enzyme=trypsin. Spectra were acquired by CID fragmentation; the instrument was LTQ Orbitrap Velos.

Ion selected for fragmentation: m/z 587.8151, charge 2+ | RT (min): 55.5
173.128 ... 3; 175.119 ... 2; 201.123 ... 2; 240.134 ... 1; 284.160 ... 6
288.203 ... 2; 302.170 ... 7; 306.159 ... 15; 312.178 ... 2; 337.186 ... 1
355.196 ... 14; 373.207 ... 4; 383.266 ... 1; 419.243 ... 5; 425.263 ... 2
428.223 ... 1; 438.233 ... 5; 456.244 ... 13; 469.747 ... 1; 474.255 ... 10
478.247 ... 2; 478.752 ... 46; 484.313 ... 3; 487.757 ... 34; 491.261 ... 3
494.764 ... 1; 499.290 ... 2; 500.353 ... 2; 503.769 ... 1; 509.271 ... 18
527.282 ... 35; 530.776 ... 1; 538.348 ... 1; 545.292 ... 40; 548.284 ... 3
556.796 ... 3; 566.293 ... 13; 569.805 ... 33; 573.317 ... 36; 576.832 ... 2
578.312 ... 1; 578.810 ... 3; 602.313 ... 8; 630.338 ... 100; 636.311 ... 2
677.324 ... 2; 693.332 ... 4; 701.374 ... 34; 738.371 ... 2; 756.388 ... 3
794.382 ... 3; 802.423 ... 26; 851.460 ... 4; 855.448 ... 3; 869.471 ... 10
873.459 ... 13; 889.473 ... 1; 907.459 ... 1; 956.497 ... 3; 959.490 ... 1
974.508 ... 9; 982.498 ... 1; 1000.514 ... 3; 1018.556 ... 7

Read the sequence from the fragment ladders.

Charge 2+ and m/z 587.8151 put the neutral mass of the precursor at 1173.616 Da.

The y ladder begins at 19.018 (water plus a proton) and is read from the C-terminus:
y1 175.119: +156.101 = R
y2 306.159: +131.040 = M
y3 419.243: +113.084 = L/I
y5 573.317: +154.074 = a gap (could be G + P, in either order)
y6 630.338: +57.021 = G
y7 701.374: +71.036 = A
y8 802.423: +101.049 = T
y9 873.459: +71.036 = A
y10 974.508: +101.049 = T
From the last y ion to the intact peptide (MH+): 200.11 = a gap (could be L/I + S, or T + V, in either order)

b-ion ladder, read starting at the N-terminus, from a single proton (1.007):
b2 201.123: +200.116 = a gap (could be L/I + S, or T + V, in either order)
b3 302.170: +101.047 = T
b4 373.207: +71.037 = A
b5 474.255: +101.048 = T
b6 545.292: +71.037 = A
b7 602.313: +57.021 = G
b9 756.388: +154.075 = a gap (could be G + P, in either order)
b10 869.471: +113.083 = L/I
b11 1000.514: +131.043 = M
From the last b ion to the whole peptide (MH+, less water): 156.10 = R

From these steps alone: <gap 200.116>TATAG<gap 154.075>LMR. L = Leu or Ile.

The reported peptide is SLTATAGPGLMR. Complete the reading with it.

200.116 = SL (calculated 200.116)
154.075 = PG (calculated 154.074)
Peptide mass: 1173.618 Da (calculated).

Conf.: 99%
Annotation: a2 (173.13) | y1 (175.12) | b2 (201.12) | b3-H2O (284.16) | b3 (302.17) | y2 (306.16) | b4-H2O (355.20) | b4 (373.21) | y3 (419.24) | b5-H2O (456.24) | b5 (474.26) | y10-H2O²⁺ (478.75) | y10²⁺ (487.76) | b6-H2O (527.28) | b6 (545.29) | y5 (573.32) | precursor-H2O²⁺ (578.81) | b7 (602.31) | y6 (630.34) | y7 (701.37) | b9-H2O (738.37) | b9 (756.39) | y8 (802.42) | b10-H2O (851.46) | y9-H2O (855.45) | b10 (869.47) | y9 (873.46) | y10-H2O (956.50) | y10 (974.51) | b11-H2O (982.50) | b11 (1000.51)